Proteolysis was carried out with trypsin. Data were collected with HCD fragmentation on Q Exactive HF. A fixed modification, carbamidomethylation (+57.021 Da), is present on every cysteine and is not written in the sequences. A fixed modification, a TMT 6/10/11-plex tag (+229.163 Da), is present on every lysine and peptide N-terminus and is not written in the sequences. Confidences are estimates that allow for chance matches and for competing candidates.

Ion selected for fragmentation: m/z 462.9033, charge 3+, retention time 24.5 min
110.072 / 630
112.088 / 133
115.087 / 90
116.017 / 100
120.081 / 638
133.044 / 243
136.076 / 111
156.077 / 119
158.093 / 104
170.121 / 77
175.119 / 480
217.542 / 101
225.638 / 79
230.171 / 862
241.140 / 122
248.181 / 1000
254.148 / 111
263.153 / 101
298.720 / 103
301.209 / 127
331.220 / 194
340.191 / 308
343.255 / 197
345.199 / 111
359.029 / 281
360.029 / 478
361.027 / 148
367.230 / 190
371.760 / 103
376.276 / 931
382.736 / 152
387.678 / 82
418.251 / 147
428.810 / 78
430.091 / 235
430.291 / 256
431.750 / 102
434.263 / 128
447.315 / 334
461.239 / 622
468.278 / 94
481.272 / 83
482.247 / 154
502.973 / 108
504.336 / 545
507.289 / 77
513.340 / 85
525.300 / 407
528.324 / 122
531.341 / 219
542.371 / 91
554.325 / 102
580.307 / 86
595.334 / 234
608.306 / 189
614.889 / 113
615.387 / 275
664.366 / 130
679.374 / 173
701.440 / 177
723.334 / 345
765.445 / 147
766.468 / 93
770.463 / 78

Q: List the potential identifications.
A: ACFDCGAK, confident

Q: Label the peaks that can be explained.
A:
m/z 376.276: y1
m/z 447.315: y2
m/z 504.336: y3
m/z 664.366: y4
m/z 301.209: b1
m/z 461.239: b2
m/z 608.306: b3
m/z 723.334: b4
m/z 430.291: y2-NH3
m/z 580.307: a3
m/z 120.081: F immonium
m/z 133.044: C(cam) immonium
m/z 230.171: whole tag

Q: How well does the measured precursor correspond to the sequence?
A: Calc. m/z 462.9019, error +3.1 ppm.

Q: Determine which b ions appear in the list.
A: b1, b2, b3 and b4.